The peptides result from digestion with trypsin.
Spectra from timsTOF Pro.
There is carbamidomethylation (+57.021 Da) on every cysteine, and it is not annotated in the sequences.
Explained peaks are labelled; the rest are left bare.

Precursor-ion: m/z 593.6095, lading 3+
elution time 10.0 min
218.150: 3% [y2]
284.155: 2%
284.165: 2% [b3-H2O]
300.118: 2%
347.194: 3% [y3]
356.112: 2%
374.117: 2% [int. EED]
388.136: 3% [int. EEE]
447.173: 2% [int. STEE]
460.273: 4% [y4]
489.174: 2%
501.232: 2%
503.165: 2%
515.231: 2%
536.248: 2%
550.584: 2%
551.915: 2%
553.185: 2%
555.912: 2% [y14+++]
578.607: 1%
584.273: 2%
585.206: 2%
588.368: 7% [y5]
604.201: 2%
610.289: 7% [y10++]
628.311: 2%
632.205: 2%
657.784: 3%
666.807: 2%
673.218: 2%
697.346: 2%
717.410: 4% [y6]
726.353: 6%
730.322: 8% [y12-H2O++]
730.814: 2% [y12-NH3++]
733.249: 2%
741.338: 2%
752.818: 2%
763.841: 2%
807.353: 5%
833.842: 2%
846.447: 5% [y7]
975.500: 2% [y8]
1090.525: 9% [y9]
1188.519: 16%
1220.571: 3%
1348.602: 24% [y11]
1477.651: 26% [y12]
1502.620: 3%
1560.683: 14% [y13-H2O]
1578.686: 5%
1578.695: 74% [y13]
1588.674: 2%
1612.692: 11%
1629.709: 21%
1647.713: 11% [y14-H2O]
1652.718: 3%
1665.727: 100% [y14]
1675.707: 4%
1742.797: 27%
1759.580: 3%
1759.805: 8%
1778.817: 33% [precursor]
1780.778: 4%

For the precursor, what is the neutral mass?
Mass (neutral) 1777.807 Da, computed as (m/z − 1.00728) × 3.

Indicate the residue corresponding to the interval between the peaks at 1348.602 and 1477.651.
The gap equals 129.049 and corresponds to glutamate (E), which has a residue mass of 129.043.

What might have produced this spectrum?
* ISTEEEDEEEKLEAK | 99%